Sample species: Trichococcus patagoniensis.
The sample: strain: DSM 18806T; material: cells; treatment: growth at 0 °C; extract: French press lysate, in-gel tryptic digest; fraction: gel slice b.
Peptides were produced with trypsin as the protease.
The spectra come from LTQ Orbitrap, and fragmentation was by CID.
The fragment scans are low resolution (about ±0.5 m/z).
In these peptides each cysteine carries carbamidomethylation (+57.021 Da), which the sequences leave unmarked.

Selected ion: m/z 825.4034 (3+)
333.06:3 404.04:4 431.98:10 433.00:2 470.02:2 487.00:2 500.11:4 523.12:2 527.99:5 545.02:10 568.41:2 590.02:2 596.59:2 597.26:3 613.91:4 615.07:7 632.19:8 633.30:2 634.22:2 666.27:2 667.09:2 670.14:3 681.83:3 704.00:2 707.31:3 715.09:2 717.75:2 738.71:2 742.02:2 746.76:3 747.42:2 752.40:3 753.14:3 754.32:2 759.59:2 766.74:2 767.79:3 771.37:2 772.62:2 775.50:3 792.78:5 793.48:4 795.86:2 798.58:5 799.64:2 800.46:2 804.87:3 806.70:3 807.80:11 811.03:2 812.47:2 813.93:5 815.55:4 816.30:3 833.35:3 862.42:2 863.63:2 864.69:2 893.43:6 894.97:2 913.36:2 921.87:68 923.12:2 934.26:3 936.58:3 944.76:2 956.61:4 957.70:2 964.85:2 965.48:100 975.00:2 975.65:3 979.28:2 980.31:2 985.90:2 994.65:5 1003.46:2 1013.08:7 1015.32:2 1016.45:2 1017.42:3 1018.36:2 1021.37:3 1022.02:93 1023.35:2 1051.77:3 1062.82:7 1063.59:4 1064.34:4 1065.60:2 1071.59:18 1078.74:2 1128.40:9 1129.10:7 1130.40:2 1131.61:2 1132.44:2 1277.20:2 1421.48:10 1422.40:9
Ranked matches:
1) AFNVLSGQDEGAIDYIDYNNKK	90%
Modifications: none
Elemental formula: C109H164N28O38
Calculated monoisotopic mass: 2473.1761 Da
Explained intensity: 56%
Bonds covered: 8 of 21
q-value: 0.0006
Protein: Methionine synthase (C8U37_12421, A0A2T5IBA8)
Organism: Trichococcus patagoniensis
Precursor neutral mass: 2473.188 Da
Order not shown by the fragments: A1-F2, Q8-E10, G11-D17, Y18-K22
Peak identities: 333.06 -> b3, 431.98 -> b4, 433.00 -> b4 13C, 545.02 -> b5, 632.19 -> b6, 633.30 -> b6 13C, 666.27 -> y5, 707.31 -> y12 2+, 893.43 -> y15 2+, 921.87 -> y16 2+, 965.48 -> y17 2+, 1022.02 -> y18 2+, 1071.59 -> y19 2+, 1128.40 -> y20 2+